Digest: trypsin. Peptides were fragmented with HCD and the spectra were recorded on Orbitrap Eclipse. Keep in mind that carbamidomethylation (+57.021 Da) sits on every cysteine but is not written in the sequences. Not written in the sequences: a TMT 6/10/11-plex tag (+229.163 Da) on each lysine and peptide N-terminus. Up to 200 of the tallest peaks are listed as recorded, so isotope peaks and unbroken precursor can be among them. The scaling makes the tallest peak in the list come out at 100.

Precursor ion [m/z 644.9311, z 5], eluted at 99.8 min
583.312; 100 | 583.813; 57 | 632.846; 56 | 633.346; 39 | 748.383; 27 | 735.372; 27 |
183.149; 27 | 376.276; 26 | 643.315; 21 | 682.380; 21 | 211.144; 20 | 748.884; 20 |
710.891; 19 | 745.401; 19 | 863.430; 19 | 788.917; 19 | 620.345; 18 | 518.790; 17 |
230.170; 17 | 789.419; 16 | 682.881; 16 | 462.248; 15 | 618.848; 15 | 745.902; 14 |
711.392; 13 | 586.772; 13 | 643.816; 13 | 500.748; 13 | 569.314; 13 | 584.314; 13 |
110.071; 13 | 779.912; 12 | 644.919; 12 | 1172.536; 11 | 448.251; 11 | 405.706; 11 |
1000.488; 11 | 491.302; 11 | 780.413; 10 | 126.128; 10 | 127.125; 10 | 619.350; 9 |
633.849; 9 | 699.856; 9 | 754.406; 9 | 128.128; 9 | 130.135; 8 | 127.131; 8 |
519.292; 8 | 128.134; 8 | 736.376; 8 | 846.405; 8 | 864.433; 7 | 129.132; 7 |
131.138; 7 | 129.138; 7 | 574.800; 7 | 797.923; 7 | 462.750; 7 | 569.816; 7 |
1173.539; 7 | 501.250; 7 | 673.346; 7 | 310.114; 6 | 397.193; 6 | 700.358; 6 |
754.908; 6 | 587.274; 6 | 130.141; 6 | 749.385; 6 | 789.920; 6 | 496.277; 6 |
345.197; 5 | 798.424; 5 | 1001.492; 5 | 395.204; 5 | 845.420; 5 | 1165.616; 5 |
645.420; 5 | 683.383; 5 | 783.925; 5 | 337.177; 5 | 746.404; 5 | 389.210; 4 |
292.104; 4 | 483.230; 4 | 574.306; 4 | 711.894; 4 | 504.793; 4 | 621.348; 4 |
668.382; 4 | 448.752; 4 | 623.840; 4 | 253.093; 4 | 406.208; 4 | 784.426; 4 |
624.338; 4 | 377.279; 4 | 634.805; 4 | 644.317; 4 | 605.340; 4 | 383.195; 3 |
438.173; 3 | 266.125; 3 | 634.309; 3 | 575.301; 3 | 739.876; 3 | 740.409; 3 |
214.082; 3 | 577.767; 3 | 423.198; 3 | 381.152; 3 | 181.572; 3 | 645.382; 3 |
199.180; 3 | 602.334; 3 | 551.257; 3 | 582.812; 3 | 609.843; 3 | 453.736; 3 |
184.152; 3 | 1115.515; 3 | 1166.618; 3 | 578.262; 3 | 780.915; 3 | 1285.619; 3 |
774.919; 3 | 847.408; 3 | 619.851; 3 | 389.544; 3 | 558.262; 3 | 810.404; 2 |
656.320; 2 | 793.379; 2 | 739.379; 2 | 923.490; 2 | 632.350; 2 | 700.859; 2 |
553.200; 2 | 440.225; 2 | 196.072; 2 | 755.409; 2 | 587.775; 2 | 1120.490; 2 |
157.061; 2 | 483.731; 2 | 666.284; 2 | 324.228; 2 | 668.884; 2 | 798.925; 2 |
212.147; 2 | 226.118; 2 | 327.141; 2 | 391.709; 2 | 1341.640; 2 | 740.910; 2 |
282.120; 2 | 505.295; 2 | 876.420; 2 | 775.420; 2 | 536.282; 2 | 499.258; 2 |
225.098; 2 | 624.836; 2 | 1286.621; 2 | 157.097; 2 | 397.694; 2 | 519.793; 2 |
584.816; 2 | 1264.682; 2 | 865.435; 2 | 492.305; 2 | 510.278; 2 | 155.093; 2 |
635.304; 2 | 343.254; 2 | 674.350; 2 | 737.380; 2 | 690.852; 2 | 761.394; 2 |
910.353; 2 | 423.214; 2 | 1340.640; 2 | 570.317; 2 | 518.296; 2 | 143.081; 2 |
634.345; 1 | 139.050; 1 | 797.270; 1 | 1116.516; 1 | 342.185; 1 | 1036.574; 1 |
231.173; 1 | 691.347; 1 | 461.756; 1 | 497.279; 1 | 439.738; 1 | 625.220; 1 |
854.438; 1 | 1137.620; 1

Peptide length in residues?
It has 25 residues.

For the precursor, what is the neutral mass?
Mass (neutral) 3219.619 Da, computed as (m/z − 1.00728) × 5.

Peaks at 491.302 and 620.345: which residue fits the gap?
A residue mass of 129.043, that of glutamate (E), matches the observed gap of 129.043.

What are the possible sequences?
DGRDHIIEVVGSSMPLIGDHQDEDK - secure

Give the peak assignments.
Imm-H = 110.071; reporter = 126.128; reporter = 127.125; reporter = 127.131; reporter = 128.128; reporter = 128.134; reporter = 129.132; reporter = 129.138; reporter = 130.135; reporter = 130.141; reporter = 131.138; VG internal = 157.097; PL-CO internal = 183.149; PL-CO internal isotope = 184.152; PL internal = 211.144; PL internal isotope = 212.147; DH-CO internal = 225.098; tag ion = 230.170; tag ion isotope = 231.173; DH internal = 253.093; HQ internal = 266.125; GDH internal = 310.114; PLI internal = 324.228; b4++ = 337.177; MPL internal = 342.185; b1+ = 345.197; y1+ = 376.276; y1+ isotope = 377.279; DHQ internal = 381.152; b8+++ = 389.210; b8+++ isotope = 389.544; b5-NH3++ = 397.193; b5-NH3++ isotope = 397.694; b5++ = 405.706; b5++ isotope = 406.208; IGDH internal = 423.198; y5-H2O++ = 423.214; GDHQ internal = 438.173; b6-NH3++ = 453.736; b6++ = 462.248; b6++ isotope = 462.750; y2+ = 491.302; y2+ isotope = 492.305; PLIGD internal = 496.277; PLIGD internal isotope = 497.279; y11+++ = 499.258; y6++ = 500.748; y6++ isotope = 501.250; b7-NH3++ = 510.278; b7++ = 518.790; b7++ isotope = 519.292; b7++ 2nd isotope = 519.793; y7++ = 558.262; b8-H2O++ = 574.306; b8-NH3++ = 574.800; b8-NH3++ isotope = 575.301; y8-H2O++ = 577.767; y8-NH3++ = 578.262; b8++ = 583.312; b8++ isotope = 583.813; b8++ 2nd isotope = 584.314; b8++ 3rd isotope = 584.816; y8++ = 586.772; y8++ isotope = 587.274; y8++ 2nd isotope = 587.775; y3-H2O+ = 602.334; y3+ = 620.345; y3+ isotope = 621.348; b9-H2O++ = 623.840; b9-H2O++ isotope = 624.338; b9-H2O++ 2nd isotope = 624.836; b9++ = 632.846; b9++ isotope = 633.346; b9++ 2nd isotope = 633.849; y9-H2O++ = 634.309; b9++ 3rd isotope = 634.345; y9-NH3++ = 634.805; y9-NH3++ isotope = 635.304; y9++ = 643.315; y9++ isotope = 643.816; y9++ 2nd isotope = 644.317; b4-NH3+ = 656.320; b4+ = 673.346; b4+ isotope = 674.350; b10++ = 682.380; b10++ isotope = 682.881; b10++ 2nd isotope = 683.383; y10-H2O++ = 690.852; y10-H2O++ isotope = 691.347; y10++ = 699.856; y10++ isotope = 700.358; y10++ 2nd isotope = 700.859; b11++ = 710.891; b11++ isotope = 711.392; b11++ 2nd isotope = 711.894; y4+ = 735.372; y4+ isotope = 736.376; y4+ 2nd isotope = 737.380; y11-H2O++ = 739.379; y11-NH3++ = 739.876; b12-H2O++ = 745.401; b12-H2O++ isotope = 745.902; b12-H2O++ 2nd isotope = 746.404; y11++ = 748.383; y11++ isotope = 748.884; y11++ 2nd isotope = 749.385; b12++ = 754.406; b12++ isotope = 754.908; b12++ 2nd isotope = 755.409; b13-H2O++ = 788.917; b13-H2O++ isotope = 789.419; b13-H2O++ 2nd isotope = 789.920; b5-NH3+ = 793.379; b13++ = 797.923; b13++ isotope = 798.424; b13++ 2nd isotope = 798.925; b5+ = 810.404; y5-H2O+ = 845.420; y5-NH3+ = 846.405; y5-NH3+ isotope = 847.408; b14-H2O++ = 854.438; y5+ = 863.430; y5+ isotope = 864.433; y5+ 2nd isotope = 865.435; b6+ = 923.490; y6+ = 1000.488; y6+ isotope = 1001.492; b7+ = 1036.574; y7+ = 1115.515; y7+ isotope = 1116.516; a8+ = 1137.620; b8+ = 1165.616; b8+ isotope = 1166.618; y8+ = 1172.536; y8+ isotope = 1173.539; b9+ = 1264.682; y9+ = 1285.619; y9+ isotope = 1286.621

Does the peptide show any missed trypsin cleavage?
Cleavage did not occur after R3; the total is 1.

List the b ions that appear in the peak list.
b1, b4, b5, b6, b7, b8, b9, b10, b11, b12 and b13.

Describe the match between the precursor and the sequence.
We calculate m/z 644.9320, so the error is -1.4 ppm.

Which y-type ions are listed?
y1, y2, y3, y4, y5, y6, y7, y8, y9, y10 and y11.